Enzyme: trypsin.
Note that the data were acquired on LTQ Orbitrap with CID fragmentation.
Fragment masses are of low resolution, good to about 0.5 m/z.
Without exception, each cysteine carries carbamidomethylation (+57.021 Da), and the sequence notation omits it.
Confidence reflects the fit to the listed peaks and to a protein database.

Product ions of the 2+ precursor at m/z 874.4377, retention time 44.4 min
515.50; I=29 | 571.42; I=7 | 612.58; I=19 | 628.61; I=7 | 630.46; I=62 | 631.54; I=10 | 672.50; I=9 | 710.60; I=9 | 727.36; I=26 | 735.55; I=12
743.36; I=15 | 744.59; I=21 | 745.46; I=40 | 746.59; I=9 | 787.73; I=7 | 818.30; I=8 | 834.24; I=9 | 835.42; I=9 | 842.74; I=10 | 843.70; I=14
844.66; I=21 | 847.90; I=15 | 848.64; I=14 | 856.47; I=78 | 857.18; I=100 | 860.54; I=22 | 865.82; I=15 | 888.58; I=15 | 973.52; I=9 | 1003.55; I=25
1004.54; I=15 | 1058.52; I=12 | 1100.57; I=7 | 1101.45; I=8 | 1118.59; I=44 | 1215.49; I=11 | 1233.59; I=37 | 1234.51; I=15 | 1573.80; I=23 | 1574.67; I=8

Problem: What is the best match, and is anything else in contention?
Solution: {"IFGPKETDDDDIARR": "confident"}

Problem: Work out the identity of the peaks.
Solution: 515.50 [y4], 630.46 [y5], 745.46 [y6], 860.54 [y7], 744.59 [y13^2], 818.30 [y14^2], 672.50 [b6], 888.58 [b8], 1003.55 [b9], 1118.59 [b10], 1233.59 [b11], 1573.80 [b14], 787.73 [b14^2], 1058.52 [y9-18], 735.55 [y13-18^2], 1100.57 [b10-18], 1101.45 [b10-17], 865.82 [prec-18^2], 631.54 [y5 13C], 746.59 [y6 13C], 1004.54 [b9 13C], 1234.51 [b11 13C], 1574.67 [b14 13C]